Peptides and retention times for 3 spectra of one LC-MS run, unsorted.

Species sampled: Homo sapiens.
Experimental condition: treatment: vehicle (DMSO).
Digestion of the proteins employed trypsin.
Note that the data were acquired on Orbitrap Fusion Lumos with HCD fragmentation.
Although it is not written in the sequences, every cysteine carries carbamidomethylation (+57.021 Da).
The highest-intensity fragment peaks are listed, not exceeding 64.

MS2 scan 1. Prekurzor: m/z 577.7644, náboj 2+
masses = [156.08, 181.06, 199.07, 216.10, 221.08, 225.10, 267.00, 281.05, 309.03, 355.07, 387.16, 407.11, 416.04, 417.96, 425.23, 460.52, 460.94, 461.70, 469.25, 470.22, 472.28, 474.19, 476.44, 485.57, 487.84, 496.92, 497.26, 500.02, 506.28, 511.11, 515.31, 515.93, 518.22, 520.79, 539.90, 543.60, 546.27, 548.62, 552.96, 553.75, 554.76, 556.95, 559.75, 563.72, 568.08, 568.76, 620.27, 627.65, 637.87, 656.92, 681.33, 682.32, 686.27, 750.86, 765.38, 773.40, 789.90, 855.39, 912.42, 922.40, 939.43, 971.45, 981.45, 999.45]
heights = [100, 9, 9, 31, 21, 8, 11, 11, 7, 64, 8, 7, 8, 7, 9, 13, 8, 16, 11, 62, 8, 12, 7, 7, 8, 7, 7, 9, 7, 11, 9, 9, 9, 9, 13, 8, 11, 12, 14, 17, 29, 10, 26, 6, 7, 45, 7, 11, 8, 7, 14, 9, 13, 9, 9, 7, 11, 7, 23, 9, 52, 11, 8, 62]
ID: SQPRPDSSGSH
Match confidence: secure
Close rivals: none in contention
Peak assignments: 156.08 -> y1, 199.07 -> b2-NH3, 216.10 -> b2, 225.10 -> y2-H2O, 387.16 -> y4, 461.70 -> y9-NH3 2+, 469.25 -> b4, 470.22 -> y9 2+, 474.19 -> y5, 568.76 -> precursor-H2O 2+, 681.33 -> b6, 686.27 -> y7, 855.39 -> b8, 912.42 -> b9, 922.40 -> y9-NH3, 939.43 -> y9, 971.45 -> a10, 999.45 -> b10
Elution time: 9.4 minutes

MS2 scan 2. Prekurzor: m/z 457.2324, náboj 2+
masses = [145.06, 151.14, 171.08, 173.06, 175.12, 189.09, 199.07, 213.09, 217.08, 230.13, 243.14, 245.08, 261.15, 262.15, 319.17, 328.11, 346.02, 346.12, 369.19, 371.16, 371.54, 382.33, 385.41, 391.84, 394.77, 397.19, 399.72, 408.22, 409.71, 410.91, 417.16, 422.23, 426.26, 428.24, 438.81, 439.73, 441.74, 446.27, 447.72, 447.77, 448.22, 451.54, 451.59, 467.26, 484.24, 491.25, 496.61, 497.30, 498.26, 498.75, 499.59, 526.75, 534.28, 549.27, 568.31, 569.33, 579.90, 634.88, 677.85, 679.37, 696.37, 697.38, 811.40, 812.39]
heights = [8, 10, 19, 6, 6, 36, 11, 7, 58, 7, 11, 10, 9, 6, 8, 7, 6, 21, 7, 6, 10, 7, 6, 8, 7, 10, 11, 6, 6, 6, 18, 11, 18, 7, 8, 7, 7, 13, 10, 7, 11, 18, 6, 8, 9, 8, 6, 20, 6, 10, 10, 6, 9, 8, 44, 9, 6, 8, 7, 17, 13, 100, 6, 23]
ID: TDEAAFQK[Label:2H(4)]
Match confidence: secure
Close rivals: none in contention
Peak assignments: 151.14 -> y1, 189.09 -> a2, 199.07 -> b2-H2O, 217.08 -> b2, 328.11 -> b3-H2O, 346.12 -> b3, 417.16 -> b4, 426.26 -> y3, 497.30 -> y4, 679.37 -> y6-H2O, 697.38 -> y6
Elution time: 8.8 minutes

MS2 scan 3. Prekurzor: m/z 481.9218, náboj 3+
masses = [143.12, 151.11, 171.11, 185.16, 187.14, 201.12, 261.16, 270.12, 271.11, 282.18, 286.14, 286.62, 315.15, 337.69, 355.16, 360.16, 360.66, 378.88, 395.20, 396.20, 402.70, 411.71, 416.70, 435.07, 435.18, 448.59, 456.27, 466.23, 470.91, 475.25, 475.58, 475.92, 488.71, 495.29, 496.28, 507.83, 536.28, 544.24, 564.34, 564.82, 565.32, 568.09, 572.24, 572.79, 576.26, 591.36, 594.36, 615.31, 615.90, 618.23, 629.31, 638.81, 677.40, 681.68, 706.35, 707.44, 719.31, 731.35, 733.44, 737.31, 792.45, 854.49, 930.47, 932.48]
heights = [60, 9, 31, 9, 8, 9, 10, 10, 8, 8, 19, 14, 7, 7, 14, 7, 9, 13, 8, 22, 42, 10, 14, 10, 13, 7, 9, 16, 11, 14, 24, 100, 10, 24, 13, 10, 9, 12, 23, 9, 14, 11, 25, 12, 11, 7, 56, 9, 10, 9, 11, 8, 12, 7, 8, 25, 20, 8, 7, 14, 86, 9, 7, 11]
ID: EWHHFLVVNMK[Label:2H(4)]
Match confidence: secure
Close rivals: none in contention
Peak assignments: 282.18 -> y2, 286.62 -> b4-H2O 2+, 360.16 -> b5-H2O 2+, 416.70 -> b6-H2O 2+, 435.18 -> b3-H2O, 466.23 -> b7-H2O 2+, 475.92 -> precursor-H2O 3+, 495.29 -> y4, 564.82 -> y9 2+, 572.24 -> b4-H2O, 572.79 -> b9-H2O 2+, 594.36 -> y5, 707.44 -> y6, 719.31 -> b5-H2O, 737.31 -> b5
Elution time: 22.4 minutes